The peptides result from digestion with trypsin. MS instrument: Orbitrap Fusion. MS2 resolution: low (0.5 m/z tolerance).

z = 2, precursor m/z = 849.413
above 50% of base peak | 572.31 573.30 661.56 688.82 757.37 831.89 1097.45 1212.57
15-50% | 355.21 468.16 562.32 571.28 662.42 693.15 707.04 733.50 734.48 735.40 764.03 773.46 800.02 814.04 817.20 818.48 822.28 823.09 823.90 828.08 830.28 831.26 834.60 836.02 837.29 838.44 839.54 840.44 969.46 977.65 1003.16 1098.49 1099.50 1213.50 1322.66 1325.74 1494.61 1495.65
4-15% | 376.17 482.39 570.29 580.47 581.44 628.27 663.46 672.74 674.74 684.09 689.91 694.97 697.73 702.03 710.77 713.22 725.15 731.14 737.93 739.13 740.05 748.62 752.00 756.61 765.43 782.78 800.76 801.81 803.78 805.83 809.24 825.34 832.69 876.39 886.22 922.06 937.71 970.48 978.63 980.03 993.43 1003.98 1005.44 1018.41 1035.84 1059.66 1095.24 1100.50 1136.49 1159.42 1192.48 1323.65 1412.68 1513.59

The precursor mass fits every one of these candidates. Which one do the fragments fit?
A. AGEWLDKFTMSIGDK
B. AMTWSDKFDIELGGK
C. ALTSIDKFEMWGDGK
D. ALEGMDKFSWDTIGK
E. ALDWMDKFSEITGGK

It is C, ALTSIDKFEMWGDGK.

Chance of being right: 0.99
What each peak is:
376.17  y4
562.32  y5
693.15  y6
822.28  y7
969.46  y8
1097.45  y9
1212.57  y10
1325.74  y11
1412.68  y12
707.04  y12(2+)
1513.59  y13
757.37  y13(2+)
814.04  y14(2+)
876.39  b8
1005.44  b9
1136.49  b10
1322.66  b11
1494.61  b13
355.21  b4-H2O
468.16  b5-H2O
840.44  prec-H2O(2+)
823.09  y7+i
970.48  y8+i
1098.49  y9+i
1213.50  y10+i
1323.65  b11+i
1495.65  b13+i